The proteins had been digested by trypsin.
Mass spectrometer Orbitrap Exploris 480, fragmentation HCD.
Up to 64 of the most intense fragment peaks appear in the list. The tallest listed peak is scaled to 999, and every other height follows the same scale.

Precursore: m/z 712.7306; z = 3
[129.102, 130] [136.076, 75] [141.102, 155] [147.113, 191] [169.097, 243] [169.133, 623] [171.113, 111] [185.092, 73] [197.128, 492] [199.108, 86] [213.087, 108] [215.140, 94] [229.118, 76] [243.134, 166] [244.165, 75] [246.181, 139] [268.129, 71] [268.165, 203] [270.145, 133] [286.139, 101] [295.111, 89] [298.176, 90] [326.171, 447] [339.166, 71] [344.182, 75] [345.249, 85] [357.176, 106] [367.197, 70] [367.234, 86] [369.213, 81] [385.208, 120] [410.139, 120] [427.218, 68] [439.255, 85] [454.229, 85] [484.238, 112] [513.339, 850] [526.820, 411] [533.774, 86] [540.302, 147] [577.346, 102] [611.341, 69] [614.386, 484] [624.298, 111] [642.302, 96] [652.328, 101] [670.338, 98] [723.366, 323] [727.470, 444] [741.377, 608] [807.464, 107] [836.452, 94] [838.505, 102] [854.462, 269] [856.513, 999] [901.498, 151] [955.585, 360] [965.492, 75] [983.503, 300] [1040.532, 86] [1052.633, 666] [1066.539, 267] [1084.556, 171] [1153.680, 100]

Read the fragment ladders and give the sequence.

Precursor m/z 712.7306, charge 3+, neutral mass 2135.170 Da.

y ladder from the C-terminus, baseline water + proton = 19.018:
y1 147.113: +128.095 = K
y2 246.181: +99.068 = V
y3 345.249: +99.068 = V
y5 513.339: +168.090 = possibly A + P (order not shown)
y6 614.386: +101.047 = T
y7 727.470: +113.084 = L/I
y8 856.513: +129.043 = E
y9 955.585: +99.072 = V
y10 1052.633: +97.048 = P
y11 1153.680: +101.047 = T
How far from the last y ion to MH+? 982.50 = a gap, not read here

Reading the b ions from the N-terminus, with a proton (1.007) as the start:
b2 169.097: +168.090 = possibly A + P (order not shown)
b3 270.145: +101.048 = T
b4 357.176: +87.031 = S
b5 454.229: +97.053 = P
b7 642.302: +188.073 = possibly G + M, or S + T (order not shown)
b8 741.377: +99.075 = V
b9 854.462: +113.085 = L/I
b10 983.503: +129.041 = E
b11 1084.556: +101.053 = T

These steps get as far as [168.090]TSP[188.073]VLETPVELT[168.090]VVK, leaving the gaps open. Read L as L or I.

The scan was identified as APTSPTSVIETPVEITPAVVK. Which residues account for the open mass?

The gap of 168.090 is AP, calculated 168.090.
The gap of 188.073 is TS, calculated 188.080.
The gap of 168.090 is PA, calculated 168.090.
Whole peptide: calculated 2135.173 Da, measured 2135.170.

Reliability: 99%
Marked peaks: 856.513 (y8), 513.339 (y5), 1052.633 (y10), 169.133 (PV-CO internal), 741.377 (b8), 197.128 (PV internal), 614.386 (y6), 326.171 (PVE internal), 727.470 (y7), 526.820 (y10^2), 955.585 (y9), 723.366 (b8-H2O), 983.503 (b10), 854.462 (b9), 1066.539 (b11-H2O), 169.097 (b2), 268.165 (PAV internal), 147.113 (y1), 1084.556 (b11), 243.134 (IE internal), 141.102 (a2), 540.302 (PVEIT internal), 246.181 (y2), 270.145 (b3), 129.102 (y1-H2O), 385.208 (PTSV internal), 484.238 (PTSPT internal), 624.298 (b7-H2O), 171.113 (AV internal), 357.176 (b4), 577.346 (y11^2), 838.505 (y8-H2O), 286.139 (PTS internal), 1153.680 (y11), 642.302 (b7), 836.452 (b9-H2O), 215.140 (IT internal), 298.176 (TPV internal), 367.234 (PAVV internal), 199.108 (PT internal), 345.249 (y3), 454.229 (b5), 439.255 (PVEI internal), 369.213 (TPAV internal), 229.118 (VE internal), 965.492 (b10-H2O), 344.182 (IET internal), 185.092 (SP internal), 268.129 (PTS-H2O internal), 339.166 (b4-H2O), 427.218 (ETPV internal)